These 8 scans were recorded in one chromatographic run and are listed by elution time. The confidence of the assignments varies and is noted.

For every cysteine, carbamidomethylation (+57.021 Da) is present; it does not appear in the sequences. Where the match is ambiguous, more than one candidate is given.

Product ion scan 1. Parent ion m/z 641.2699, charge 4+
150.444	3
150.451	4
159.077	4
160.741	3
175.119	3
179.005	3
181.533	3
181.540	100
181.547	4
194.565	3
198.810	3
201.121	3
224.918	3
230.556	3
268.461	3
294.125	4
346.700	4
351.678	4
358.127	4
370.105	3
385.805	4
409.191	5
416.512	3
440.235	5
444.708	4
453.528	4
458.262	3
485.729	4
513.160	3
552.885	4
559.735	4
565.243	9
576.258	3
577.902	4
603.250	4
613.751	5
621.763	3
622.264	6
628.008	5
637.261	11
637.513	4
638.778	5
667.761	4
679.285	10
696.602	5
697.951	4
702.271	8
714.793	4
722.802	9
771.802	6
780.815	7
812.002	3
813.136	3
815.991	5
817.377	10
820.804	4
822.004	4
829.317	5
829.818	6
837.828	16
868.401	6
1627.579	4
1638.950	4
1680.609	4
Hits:
1. VKTEPM(+15.99)DADDSNNCTGQNEHQR (prob. 0.99)
Cleavages seen: 11 of 21; Order not shown by the fragments: V1-E4, P5-M6, C14-T15, G16-E19, H20-Q21
Peak identities: {"y1 +R": 175.119, "y3 +HQ": 440.235, "y7": 868.401, "y9²⁺ +CT": 565.243, "y10²⁺ +N": 622.264, "y11²⁺ +N": 679.285, "y12²⁺ +S": 722.802, "y14²⁺ +DD": 837.828, "y18³⁺": 702.271, "b4": 458.262, "b6²⁺ +PM(+15.99)": 351.678, "b7 +D": 817.377, "b7²⁺": 409.191, "b8²⁺ +A": 444.708, "b10²⁺ +DD": 559.735, "b11²⁺ +S": 603.250, "y10-NH3²⁺": 613.751, "y13-NH3²⁺": 771.802, "y14-NH3²⁺": 829.317, "y14-NH3²⁺ isotope": 829.818}

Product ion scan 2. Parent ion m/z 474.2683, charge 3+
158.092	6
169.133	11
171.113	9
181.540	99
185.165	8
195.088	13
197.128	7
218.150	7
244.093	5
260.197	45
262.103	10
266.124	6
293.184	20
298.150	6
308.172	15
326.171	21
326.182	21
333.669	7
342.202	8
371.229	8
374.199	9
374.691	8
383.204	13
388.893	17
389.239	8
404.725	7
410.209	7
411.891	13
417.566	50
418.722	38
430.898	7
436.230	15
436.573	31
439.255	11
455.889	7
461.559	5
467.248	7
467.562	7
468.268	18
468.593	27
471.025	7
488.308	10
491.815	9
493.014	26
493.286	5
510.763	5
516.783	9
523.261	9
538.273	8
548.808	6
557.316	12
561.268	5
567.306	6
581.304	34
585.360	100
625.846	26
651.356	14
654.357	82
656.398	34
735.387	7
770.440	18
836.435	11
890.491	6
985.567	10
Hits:
1. IGHQSKNAPVELK (prob. 0.99)
Cleavages seen: 11 of 12; Order not shown by the fragments: L12-K13
Peak identities: {"y2 +LK": 260.197, "y3 +E": 389.239, "y4 +V": 488.308, "y5 +P": 585.360, "y5²⁺": 293.184, "y6 +A": 656.398, "y7 +N": 770.440, "y9 +SK": 985.567, "y9²⁺": 493.286, "y10²⁺ +Q": 557.316, "y11²⁺ +H": 625.846, "y11³⁺": 417.566, "y12²⁺ +G": 654.357, "y12³⁺": 436.573, "b2 +IG": 171.113, "b3 +H": 308.172, "b4 +Q": 436.230, "b5 +S": 523.261, "b6 +K": 651.356, "b6²⁺": 326.182, "b7²⁺ +N": 383.204, "b8 +A": 836.435, "b8²⁺": 418.722, "b9²⁺ +P": 467.248, "b10²⁺ +V": 516.783, "b11²⁺ +E": 581.304, "y3-H2O": 371.229, "y10-NH3²⁺": 548.808, "b7-H2O²⁺": 374.199, "b7-NH3²⁺": 374.691, "b8-NH3²⁺": 410.209, "precursor-H2O³⁺": 468.268, "precursor-NH3³⁺": 468.593, "internal-PV-CO": 169.133, "internal-GH": 195.088, "internal-PV": 197.128, "internal-HQ": 266.124, "internal-PVE": 326.171, "internal-VEL": 342.202, "internal-PVEL": 439.255}

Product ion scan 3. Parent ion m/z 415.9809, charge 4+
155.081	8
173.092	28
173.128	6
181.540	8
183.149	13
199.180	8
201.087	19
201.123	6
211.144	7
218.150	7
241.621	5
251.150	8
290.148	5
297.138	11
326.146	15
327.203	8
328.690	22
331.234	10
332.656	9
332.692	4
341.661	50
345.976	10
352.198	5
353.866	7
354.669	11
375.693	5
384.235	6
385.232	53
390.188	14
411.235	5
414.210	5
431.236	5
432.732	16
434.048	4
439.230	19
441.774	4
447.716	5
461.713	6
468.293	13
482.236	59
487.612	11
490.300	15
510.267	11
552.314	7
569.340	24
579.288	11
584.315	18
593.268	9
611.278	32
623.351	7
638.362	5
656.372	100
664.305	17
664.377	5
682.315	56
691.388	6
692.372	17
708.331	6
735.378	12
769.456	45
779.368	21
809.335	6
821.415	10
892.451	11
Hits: no confident match

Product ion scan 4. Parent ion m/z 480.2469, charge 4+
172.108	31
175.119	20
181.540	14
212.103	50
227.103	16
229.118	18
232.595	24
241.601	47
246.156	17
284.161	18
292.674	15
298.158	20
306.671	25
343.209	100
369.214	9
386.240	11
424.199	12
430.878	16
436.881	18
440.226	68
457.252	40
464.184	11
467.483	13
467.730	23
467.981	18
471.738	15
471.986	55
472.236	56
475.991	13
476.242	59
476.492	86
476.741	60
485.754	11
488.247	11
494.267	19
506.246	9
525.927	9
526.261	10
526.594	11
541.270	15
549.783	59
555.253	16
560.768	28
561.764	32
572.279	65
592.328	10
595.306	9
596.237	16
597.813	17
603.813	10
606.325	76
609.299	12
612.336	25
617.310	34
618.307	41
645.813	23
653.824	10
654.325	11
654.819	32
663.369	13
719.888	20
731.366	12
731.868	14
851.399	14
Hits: no reliable match

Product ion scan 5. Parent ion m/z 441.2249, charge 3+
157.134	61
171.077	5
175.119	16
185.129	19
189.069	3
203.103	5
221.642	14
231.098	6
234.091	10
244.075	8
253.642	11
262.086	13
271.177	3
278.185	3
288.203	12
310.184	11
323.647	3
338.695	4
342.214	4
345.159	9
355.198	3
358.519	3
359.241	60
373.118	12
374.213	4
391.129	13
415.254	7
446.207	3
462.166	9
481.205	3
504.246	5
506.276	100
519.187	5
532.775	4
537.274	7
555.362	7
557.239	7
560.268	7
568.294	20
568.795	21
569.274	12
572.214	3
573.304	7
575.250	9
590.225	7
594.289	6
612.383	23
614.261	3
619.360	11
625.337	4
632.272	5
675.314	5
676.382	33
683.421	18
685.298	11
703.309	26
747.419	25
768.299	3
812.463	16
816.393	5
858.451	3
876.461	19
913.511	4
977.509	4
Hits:
1. AICTEAGLM(+15.99)ALR (prob. 0.99)
Cleavages seen: 10 of 11; Order not shown by the fragments: A1-I2
Peak identities: {"y1 +R": 175.119, "y2 +L": 288.203, "y3 +A": 359.241, "y4 +M(+15.99)": 506.276, "y4²⁺": 253.642, "y5 +L": 619.360, "y5²⁺": 310.184, "y6 +G": 676.382, "y6²⁺": 338.695, "y7 +A": 747.419, "y7²⁺": 374.213, "y8 +E": 876.461, "y9 +T": 977.509, "y10²⁺ +C": 569.274, "b2 +AI": 185.129, "b3 +C": 345.159, "b4 +T": 446.207, "b5 +E": 575.250, "b7 +AG": 703.309, "b8 +L": 816.393, "y2-NH3": 271.177, "y3-NH3": 342.214, "y4-CH4SO²⁺": 221.642, "y5-CH4SO": 555.362, "y5-CH4SO²⁺": 278.185, "y6-CH4SO": 612.383, "y7-CH4SO": 683.421, "y8-CH4SO": 812.463, "y8-H2O": 858.451, "y9-CH4SO": 913.511, "y10-CH4SO²⁺": 537.274, "y10-H2O²⁺": 560.268, "b5-H2O": 557.239, "b7-H2O": 685.298, "a2": 157.134, "a7": 675.314, "internal-TE-CO": 203.103, "internal-TE": 231.098, "internal-CT-CO": 234.091, "internal-CT-H2O": 244.075, "internal-CT": 262.086, "internal-CTE-H2O": 373.118, "internal-CTE": 391.129, "internal-CTEA": 462.166}

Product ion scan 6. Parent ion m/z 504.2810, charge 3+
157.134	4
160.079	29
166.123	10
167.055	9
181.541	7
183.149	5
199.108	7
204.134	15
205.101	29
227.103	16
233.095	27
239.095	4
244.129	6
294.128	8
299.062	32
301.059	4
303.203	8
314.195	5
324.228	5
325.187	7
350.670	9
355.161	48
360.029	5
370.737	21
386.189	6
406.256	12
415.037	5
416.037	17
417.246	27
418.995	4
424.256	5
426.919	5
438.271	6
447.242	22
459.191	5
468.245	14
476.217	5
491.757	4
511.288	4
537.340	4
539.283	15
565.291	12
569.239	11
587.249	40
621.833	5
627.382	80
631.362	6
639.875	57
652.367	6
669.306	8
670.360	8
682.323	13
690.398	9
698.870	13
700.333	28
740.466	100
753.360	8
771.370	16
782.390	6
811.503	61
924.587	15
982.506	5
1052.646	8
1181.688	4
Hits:
1. LGPLFSLLNENHR picked at isotope +1 (prob. 0.80)
Peak identities: {"y5": 669.306, "y6 +L": 782.390, "y8 +SL": 982.506, "y8²⁺": 491.757, "y9²⁺ +F": 565.291, "y10²⁺ +L": 621.833, "y11²⁺ +P": 670.360, "y11³⁺": 447.242, "y12²⁺ +G": 698.870, "y3-NH3²⁺": 205.101}

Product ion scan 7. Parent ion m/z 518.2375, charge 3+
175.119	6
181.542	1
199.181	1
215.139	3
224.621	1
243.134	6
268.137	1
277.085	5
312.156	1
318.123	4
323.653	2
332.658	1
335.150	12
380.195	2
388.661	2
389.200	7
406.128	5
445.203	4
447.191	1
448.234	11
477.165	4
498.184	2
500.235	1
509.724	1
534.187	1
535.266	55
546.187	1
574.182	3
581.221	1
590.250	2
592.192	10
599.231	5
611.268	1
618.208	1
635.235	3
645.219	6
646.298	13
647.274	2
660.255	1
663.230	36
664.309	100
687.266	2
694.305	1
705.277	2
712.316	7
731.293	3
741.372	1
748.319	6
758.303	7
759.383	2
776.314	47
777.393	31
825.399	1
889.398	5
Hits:
1. M(+15.99)EEADALIESLCR (prob. 0.99)
Cleavages seen: 11 of 12; Order not shown by the fragments: M1-E2
Peak identities: {"y1 +R": 175.119, "y2 +C": 335.150, "y3 +L": 448.234, "y3²⁺": 224.621, "y4 +S": 535.266, "y4²⁺": 268.137, "y5 +E": 664.309, "y5²⁺": 332.658, "y6 +I": 777.393, "y6²⁺": 389.200, "b2 +M(+15.99)E": 277.085, "b3 +E": 406.128, "b4 +A": 477.165, "b5 +D": 592.192, "b6 +A": 663.230, "b7 +L": 776.314, "b8 +I": 889.398, "y2-NH3": 318.123, "y5-H2O": 646.298, "y5-H2O²⁺": 323.653, "y6-H2O": 759.383, "y6-H2O²⁺": 380.195, "b5-H2O": 574.182, "b6-CH4SO": 599.231, "b6-H2O": 645.219, "b7-CH4SO": 712.316, "b7-H2O": 758.303, "b8-CH4SO": 825.399, "a6": 635.235, "a7": 748.319, "internal-IE-CO": 215.139, "internal-IE": 243.134}

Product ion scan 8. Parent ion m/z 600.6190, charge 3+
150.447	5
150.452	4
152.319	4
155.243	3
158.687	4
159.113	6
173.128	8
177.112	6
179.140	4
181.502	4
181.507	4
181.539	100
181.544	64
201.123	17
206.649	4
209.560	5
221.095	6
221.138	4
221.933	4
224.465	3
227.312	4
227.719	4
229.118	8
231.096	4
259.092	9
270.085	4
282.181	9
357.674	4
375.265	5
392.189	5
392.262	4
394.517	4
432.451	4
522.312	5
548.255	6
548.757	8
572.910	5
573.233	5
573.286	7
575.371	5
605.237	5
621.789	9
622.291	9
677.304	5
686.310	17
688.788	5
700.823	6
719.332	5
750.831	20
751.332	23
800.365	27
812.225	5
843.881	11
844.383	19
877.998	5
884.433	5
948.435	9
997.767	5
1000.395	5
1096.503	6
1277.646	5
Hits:
1. LSVEEFFM(+15.99)DLHNFR (prob. 0.99)
Cleavages seen: 8 of 13; Order not shown by the fragments: M8-L10, H11-R14
Peak identities: {"y4": 573.286, "y7 +M(+15.99)DL": 948.435, "y8²⁺ +F": 548.255, "y9²⁺ +F": 621.789, "y10²⁺ +E": 686.310, "y11²⁺ +E": 750.831, "y12²⁺ +V": 800.365, "y13²⁺ +S": 843.881, "b2 +LS": 201.123, "y7-CH4SO": 884.433, "y10-H2O²⁺": 677.304, "b3-H2O": 282.181, "a2": 173.128, "y9²⁺ isotope": 622.291, "y11²⁺ isotope": 751.332, "y13²⁺ isotope": 844.383}

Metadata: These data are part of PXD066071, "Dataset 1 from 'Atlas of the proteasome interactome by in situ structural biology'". The biological source of the sample is Homo sapiens. Sample details: treatment: in situ SDA crosslinking with UV; fraction: SEC fraction 9. The protease here was trypsin. Acquired on Orbitrap Eclipse.